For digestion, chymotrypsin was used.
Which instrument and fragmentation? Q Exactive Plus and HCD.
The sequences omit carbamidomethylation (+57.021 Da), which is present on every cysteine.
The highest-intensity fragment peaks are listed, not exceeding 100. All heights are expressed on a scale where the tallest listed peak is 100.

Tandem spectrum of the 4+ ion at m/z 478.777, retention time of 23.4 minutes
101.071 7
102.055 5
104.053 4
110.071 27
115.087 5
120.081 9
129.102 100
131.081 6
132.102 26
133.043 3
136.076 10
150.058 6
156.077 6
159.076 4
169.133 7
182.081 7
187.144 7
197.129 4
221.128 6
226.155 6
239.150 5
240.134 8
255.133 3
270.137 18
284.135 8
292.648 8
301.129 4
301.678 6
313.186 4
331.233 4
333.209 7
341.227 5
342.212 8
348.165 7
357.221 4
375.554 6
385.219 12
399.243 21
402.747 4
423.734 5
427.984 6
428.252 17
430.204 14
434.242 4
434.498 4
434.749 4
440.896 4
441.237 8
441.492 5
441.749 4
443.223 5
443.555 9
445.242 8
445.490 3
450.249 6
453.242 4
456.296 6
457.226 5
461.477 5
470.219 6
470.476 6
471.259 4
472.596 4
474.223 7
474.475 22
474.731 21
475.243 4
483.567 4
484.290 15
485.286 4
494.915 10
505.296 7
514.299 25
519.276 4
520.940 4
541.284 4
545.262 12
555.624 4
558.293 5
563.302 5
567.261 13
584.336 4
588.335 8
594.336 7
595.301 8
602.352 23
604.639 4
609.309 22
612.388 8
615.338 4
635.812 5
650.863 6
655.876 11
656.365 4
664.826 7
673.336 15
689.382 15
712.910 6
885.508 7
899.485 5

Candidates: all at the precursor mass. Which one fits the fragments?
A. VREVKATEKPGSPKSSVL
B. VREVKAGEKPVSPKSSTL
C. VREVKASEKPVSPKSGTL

The answer is C. How many b and y ions does each candidate match? 9 for A, 9 for B and 19 for C.

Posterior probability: 0.99
Peak assignments:
y1 132.102
b9 2+ 514.299
y6 602.352
int EVKA 428.252
b4 484.290
y7 689.382
b3 385.219
b12 2+ 655.876
b2-NH3 2+ 120.081
b6 2+ 342.212
b8-H2O 2+ 441.237
b5 612.388
y9 885.508
b6-H2O 2+ 333.209
y5 505.296
b17 3+ 594.336
y6 2+ 301.678
y13 2+ 650.863
a4 456.296
b10 3+ 375.554
b8 2+ 450.249
y11-NH3 2+ 563.302
b8 899.485
Imm-E 102.055
b2-NH3 239.150
y6-H2O 584.336
a3 357.221
int SPK 313.186
y12 2+ 615.338
y13 3+ 434.242
y9-NH3 2+ 434.749
int PKSGT 471.259